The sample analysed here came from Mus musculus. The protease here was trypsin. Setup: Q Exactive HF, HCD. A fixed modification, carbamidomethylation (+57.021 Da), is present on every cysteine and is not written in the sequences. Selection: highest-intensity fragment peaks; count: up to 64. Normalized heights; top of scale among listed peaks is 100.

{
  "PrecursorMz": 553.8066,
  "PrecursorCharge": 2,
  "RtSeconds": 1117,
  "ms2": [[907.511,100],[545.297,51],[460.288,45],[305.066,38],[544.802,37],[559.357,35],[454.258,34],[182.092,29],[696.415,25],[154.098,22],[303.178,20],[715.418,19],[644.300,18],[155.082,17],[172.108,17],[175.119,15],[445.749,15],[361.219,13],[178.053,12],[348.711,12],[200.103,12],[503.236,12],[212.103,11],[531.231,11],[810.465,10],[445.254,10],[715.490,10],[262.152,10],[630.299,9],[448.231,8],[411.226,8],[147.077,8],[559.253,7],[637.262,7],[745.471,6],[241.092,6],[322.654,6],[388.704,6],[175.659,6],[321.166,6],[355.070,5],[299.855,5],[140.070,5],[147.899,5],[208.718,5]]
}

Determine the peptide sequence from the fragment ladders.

The neutral mass is 1105.599 Da for the 2+ precursor at m/z 553.8066.

y ladder (C-terminus first), start = water + proton (19.018):
y1 175.119: +156.101 = R
y2 262.152: +87.033 = S
y3 361.219: +99.067 = V
y4 460.288: +99.069 = V
y5 559.357: +99.069 = V
y6 696.415: +137.058 = H
y7 810.465: +114.050 = N
y8 907.511: +97.046 = P
Beyond the last y ion, up to the whole peptide (MH+): 199.09 = possibly A + Q (order not shown)

From these steps alone: [199.09 Da]PNHVVVSR.

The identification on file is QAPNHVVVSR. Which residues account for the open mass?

199.09 = QA (calculated 199.096)
Total: 1105.599 Da calculated, 1105.599 Da from the precursor.

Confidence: confident
Labelled peaks:
- 172.108: a2
- 175.119: y1
- 182.092: b2-18
- 200.103: b2
- 212.103: internal PN
- 262.152: y2
- 348.711: y6(2+)
- 361.219: y3
- 445.254: y8-18(2+)
- 445.749: y8-17(2+)
- 448.231: internal PNHV
- 454.258: y8(2+)
- 460.288: y4
- 531.231: b5-17
- 544.802: p-18(2+)
- 545.297: p-17(2+)
- 559.357: y5
- 630.299: b6-17
- 696.415: y6
- 810.465: y7
- 907.511: y8